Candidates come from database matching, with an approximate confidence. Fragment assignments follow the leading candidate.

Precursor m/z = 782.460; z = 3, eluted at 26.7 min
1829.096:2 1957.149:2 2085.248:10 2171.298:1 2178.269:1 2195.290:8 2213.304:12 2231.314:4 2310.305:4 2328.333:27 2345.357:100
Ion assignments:
2171.298: y17
1829.096: b15
1957.149: b16
2085.248: b17
2213.304: b18
2195.290: b18-H2O
2345.357: precursor
Candidate: SSHKTFRIKRFLAKKQKQN
Probability: 90%
PTMs: none; Calculated mass: 2344.3604 Da; Explained intensity: 79%; Bonds covered: 5 of 18; Order not shown by the fragments: H3-K15

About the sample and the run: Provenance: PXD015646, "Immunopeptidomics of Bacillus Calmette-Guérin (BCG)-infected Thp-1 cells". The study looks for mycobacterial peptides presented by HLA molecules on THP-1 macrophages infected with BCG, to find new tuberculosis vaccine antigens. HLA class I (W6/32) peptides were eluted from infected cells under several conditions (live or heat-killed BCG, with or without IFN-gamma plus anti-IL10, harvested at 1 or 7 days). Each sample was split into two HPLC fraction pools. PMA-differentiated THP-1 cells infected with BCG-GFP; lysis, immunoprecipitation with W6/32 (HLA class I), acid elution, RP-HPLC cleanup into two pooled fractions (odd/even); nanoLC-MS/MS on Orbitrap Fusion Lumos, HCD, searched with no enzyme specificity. Conditions of this sample: organism: Homo sapiens infected with Mycobacterium bovis BCG; strain: THP-1; material: macrophage-like cells (PMA-differentiated); treatment: infection with BCG-GFP; extract: HLA class I-bound peptides (W6/32 immunoprecipitation); fraction: pooled even HPLC fractions. Which protease was used? None; the peptides were measured undigested. The data come from Orbitrap Fusion Lumos.